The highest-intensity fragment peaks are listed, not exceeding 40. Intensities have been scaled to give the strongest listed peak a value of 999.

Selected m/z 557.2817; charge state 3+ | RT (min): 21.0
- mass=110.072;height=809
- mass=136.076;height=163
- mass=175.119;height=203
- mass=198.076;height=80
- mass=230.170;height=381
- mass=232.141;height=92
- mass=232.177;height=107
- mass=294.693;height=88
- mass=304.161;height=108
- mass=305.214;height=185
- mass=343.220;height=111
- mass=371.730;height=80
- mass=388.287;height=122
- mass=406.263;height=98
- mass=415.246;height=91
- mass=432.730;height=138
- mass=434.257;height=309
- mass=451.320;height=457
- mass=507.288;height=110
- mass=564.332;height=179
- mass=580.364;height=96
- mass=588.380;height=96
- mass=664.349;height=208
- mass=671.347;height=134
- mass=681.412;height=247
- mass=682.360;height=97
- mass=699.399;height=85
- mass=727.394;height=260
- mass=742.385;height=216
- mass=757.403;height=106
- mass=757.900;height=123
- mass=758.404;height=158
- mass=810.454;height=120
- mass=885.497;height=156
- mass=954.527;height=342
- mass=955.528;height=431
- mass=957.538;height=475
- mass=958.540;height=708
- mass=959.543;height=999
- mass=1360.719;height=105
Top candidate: (tmtpro)-TGTYHAAVM(ox)ENR (prob. 90%)
Formula: C64[13C]7H113N19[15N]2O23S
Labelled peaks:
ion	m/z
imm. H	110.072
b4	727.394
y7-CH4SO	742.385
y1	175.119
cleaved tag	305.214
b3	564.332
imm. Y	136.076
b5 2+	432.730
y6-CH4SO	671.347
b1	406.263
a4	699.399

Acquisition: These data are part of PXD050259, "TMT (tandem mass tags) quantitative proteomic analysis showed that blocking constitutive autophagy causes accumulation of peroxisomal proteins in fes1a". The sample comes from Arabidopsis thaliana. The sample: material: seedlings; medium: MS solid medium. The proteins had been digested by trypsin. Acquisition details: instrument Q Exactive HF, fragmentation HCD.